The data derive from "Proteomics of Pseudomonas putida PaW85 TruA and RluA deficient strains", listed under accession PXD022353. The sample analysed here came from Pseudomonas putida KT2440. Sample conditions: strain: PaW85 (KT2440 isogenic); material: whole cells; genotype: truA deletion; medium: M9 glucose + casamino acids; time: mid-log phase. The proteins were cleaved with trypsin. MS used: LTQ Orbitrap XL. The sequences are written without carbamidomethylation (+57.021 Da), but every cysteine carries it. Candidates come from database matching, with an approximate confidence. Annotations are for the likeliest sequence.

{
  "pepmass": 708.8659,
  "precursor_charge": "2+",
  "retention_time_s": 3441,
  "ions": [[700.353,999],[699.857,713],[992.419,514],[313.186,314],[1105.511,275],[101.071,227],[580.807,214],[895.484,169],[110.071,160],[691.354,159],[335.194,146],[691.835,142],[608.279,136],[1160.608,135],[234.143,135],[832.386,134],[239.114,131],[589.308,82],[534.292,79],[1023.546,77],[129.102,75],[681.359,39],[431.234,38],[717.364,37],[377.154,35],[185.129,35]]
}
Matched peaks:
y2 +SK	234.143
y3 +T	335.194
y5 +AQ	534.292
y6 +F	681.359
y8 +TL	895.484
y9 +Q	1023.546
y10 +H	1160.608
y10++	580.807
y1-H2O	129.102
b2-H2O	239.114
b3-NH3	377.154
a1	101.071
parent-H2O++	699.857
parent-NH3++	700.353
imm(H)	110.071
Assignment: QQHQTLFAQTSK
Reliability: 0.99
Modifications: none
Formula: C61H97N19O20
Calculated mass: 1415.7157 Da
Share of listed intensity explained: 64%
Bond coverage: 7 of 11
Protein match: Coenzyme A biosynthesis bifunctional protein CoaBC (dfp, Q88C96)
Location: 373-384
Species: Pseudomonas putida
Neutral mass: 1415.717 Da
Residues whose order the peaks leave open: T5-L6, A8-Q9, S11-K12
Further peaks fit a co-eluting peptide: IAQLCDQSAGQAR, charge 2, m/z 709.34; its peaks: b2 185.129, b3 313.186, y4 431.234, y6 589.308, y7 717.364, y8 832.386, y9 992.419, y10 1105.511